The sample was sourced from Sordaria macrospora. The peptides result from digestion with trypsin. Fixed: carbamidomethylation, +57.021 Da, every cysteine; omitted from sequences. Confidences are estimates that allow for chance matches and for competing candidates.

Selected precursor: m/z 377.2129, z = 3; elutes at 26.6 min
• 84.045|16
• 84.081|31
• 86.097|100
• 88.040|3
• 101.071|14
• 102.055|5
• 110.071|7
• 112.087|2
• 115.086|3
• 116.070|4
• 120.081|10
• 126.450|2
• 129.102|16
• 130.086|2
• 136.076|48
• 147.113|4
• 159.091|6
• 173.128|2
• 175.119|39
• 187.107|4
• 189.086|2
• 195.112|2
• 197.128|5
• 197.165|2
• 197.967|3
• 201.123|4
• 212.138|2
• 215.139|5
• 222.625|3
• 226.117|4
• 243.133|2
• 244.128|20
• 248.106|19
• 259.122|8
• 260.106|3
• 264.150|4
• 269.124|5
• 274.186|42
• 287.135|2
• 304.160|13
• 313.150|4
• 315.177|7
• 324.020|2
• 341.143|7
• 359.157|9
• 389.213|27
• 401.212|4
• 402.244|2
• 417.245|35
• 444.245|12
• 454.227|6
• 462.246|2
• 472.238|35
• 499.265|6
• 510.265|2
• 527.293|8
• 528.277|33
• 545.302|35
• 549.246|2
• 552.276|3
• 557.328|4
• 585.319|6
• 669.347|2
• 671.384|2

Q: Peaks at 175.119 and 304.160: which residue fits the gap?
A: Here the gap is 129.041, a match for glutamate (E) with its residue mass of 129.043.

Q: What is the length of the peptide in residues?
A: A total of 9 residues.

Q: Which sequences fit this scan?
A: {"KDDIIQLER": "99%"}

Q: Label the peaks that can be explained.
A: 84.045 = imm. E-H2O; 84.081 = imm. K-NH3; 86.097 = imm. L/I; 88.040 = imm. D; 101.071 = imm. Q; 102.055 = imm. E; 112.087 = imm. R-NH3; 175.119 = y1; 215.139 = LE-CO internal; 226.117 = b2-H2O; 243.133 = LE internal; 244.128 = b2; 264.150 = y4-H2O++; 287.135 = y2-NH3; 304.160 = y2; 341.143 = b3-H2O; 359.157 = b3; 417.245 = y3; 444.245 = a4; 454.227 = b4-H2O; 472.238 = b4; 527.293 = y4-H2O; 528.277 = y4-NH3; 545.302 = y4; 557.328 = a5; 585.319 = b5

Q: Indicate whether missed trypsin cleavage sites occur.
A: It contains 1, located after K1.

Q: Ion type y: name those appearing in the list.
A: y1, y2, y3 and y4.